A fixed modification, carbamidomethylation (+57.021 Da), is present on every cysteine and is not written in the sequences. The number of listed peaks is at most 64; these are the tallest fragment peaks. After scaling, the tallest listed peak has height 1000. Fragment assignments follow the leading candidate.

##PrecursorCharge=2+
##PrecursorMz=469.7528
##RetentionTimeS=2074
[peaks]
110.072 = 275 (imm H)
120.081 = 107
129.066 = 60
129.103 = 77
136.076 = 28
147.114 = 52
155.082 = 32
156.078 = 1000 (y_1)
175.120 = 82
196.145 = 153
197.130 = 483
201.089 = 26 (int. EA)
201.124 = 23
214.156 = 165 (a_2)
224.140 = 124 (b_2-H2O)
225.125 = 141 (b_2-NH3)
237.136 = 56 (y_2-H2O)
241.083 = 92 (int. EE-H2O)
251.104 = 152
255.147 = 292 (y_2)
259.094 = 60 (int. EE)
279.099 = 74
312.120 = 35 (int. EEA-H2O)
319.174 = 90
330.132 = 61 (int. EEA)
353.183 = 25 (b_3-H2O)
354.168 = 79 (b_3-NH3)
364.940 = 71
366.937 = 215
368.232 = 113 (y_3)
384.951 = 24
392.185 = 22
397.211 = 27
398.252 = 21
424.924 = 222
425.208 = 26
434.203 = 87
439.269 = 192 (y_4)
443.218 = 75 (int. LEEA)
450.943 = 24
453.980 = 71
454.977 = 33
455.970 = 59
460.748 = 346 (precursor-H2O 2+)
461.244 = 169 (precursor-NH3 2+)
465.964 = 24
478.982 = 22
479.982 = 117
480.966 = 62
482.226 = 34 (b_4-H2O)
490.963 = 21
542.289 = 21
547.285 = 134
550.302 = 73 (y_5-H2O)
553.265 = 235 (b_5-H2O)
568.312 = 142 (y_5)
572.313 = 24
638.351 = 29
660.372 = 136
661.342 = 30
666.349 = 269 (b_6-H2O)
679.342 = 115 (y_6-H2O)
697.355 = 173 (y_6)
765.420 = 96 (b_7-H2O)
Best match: QLEEALVH
Match confidence: 99%
Modified residues: none; Molecular formula: C41H67N11O14; Theoretical neutral mass: 937.4869 Da; Precursor mass error: +4.4 ppm; Matched intensity: 60%; Species: Homo sapiens; Observed mass: 937.491 Da; Order not fixed by the main ion series: Q1-L2

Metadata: Derived from Homo sapiens. Fragmented using HCD.